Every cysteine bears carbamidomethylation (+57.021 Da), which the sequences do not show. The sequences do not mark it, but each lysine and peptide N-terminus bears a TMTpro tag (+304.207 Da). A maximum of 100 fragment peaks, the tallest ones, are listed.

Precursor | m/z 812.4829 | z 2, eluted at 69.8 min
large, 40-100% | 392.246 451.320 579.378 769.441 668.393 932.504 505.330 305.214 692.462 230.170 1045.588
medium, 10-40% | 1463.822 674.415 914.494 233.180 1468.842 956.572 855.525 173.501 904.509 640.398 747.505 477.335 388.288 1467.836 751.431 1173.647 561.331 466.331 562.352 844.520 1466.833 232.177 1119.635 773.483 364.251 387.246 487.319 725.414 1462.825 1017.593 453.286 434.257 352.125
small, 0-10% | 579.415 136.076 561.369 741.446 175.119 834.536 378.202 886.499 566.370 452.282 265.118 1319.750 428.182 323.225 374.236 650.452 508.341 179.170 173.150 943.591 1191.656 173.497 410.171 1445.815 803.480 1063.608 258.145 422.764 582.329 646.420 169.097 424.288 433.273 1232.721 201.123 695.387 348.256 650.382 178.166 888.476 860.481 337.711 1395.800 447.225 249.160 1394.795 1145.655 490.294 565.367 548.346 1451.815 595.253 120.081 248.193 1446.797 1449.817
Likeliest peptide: SLYTYIQK
Conf.: near certain
Molecular formula: C64[13C]14H124N12[15N]4O20 | Monoisotopic mass: 1622.9529 Da | Error: -1.0 ppm | Backbone bonds with an ion: 7 of 7 | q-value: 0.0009 | Observed mass: 1622.951 Da
Fragment annotation:
451.320	y1+
579.378	y2+
692.462	y3+
855.525	y4+
956.572	y5+
1119.635	y6+
1232.721	y7+
392.246	b1+
505.330	b2+
668.393	b3+
769.441	b4+
932.504	b5+
1045.588	b6+
1173.647	b7+
561.369	y2-H2O+
562.352	y2-NH3+
487.319	b2-H2O+
650.382	b3-H2O+
751.431	b4-H2O+
914.494	b5-H2O+
364.251	a1+
477.335	a2+
640.398	a3+
741.446	a4+
904.509	a5+
1017.593	a6+
1145.655	a7+
803.480	parent-H2O++
265.118	internal YT
378.202	internal LYT
410.171	internal YTY-H2O
428.182	internal YTY
136.076	Imm-Y
305.214	whole tag

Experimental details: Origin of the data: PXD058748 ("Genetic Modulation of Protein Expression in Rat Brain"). Derived from Rattus norvegicus. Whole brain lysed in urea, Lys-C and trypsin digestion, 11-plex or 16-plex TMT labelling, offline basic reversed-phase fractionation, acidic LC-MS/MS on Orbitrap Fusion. Conditions of this sample: material: whole brain. For digestion, trypsin was used. Note that the data were acquired on Orbitrap Fusion with HCD fragmentation.